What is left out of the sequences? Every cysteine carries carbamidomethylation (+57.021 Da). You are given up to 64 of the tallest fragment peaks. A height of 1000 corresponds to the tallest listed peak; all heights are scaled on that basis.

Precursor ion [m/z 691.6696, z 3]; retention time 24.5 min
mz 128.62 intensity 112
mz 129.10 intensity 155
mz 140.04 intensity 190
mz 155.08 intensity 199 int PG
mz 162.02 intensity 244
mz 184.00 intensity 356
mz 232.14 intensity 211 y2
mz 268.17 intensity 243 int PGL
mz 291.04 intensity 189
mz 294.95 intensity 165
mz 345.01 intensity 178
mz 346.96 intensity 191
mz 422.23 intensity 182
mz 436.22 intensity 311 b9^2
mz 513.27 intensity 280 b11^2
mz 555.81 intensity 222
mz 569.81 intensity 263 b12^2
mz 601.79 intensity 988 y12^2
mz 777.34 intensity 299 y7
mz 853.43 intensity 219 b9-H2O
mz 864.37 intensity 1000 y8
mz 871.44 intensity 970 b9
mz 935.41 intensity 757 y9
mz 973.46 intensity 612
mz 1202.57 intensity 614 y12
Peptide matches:
  KGTGLGYGHPGLASSEEAEGR, 90%
Modified residues: none
Chemical formula: C87H137N27O32
Precursor mass error: -2.6 ppm
Bond coverage: 6 of 20
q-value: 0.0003
Protein match: RNA-binding protein 6 (RBM6, P78332)
Location: 1066-1086
Taxon: Homo sapiens

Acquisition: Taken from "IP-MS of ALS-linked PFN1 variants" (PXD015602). Derived from Homo sapiens. Conditions of this sample: extract: immunoprecipitation of PFN1. Proteolysis: trypsin. Fragment spectra were generated by HCD and measured on Q Exactive.